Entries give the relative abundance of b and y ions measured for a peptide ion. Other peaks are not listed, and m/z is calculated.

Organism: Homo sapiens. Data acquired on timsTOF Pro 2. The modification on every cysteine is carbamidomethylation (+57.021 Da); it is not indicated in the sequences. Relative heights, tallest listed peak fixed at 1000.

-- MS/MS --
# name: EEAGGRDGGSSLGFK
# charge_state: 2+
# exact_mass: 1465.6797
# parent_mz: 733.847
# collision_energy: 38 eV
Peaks
387.151		1000 (b4)
772.322		598 (b8)
867.421		521 (y9)
1023.522		162 (y10)
1080.543		154 (y11)

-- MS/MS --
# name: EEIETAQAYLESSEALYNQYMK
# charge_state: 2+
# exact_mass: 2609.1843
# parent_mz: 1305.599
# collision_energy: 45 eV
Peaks
441.217		739 (y3)
569.275		304 (y4)
673.304		98 (b6)
683.318		533 (y5)
801.362		826 (b7)
846.381		522 (y6)
872.400		859 (b8)
959.466		500 (y7)
1030.503		391 (y8)
1035.463		1000 (b9)
1333.609		424 (y11)
1364.622		576 (b12)

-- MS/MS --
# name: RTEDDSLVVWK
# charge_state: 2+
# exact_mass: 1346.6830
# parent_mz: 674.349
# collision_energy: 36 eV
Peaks
333.192		754 (y2)
432.261		636 (y3)
502.226		390 (b4)
531.329		754 (y4)
617.253		652 (b5)
704.285		331 (b6)
731.445		280 (y6)
817.369		1000 (b7)
916.437		466 (b8)
961.499		398 (y8)
1015.505		525 (b9)
1201.585		297 (b10)

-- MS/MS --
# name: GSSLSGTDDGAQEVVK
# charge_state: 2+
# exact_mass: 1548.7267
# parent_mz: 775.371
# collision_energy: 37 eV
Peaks
432.209		759 (b5)
474.292		650 (y4)
602.351		699 (y5)
730.409		614 (y7)
845.436		747 (y8)
960.463		1000 (y9)
1061.511		530 (y10)
1118.532		494 (y11)
1205.564		265 (y12)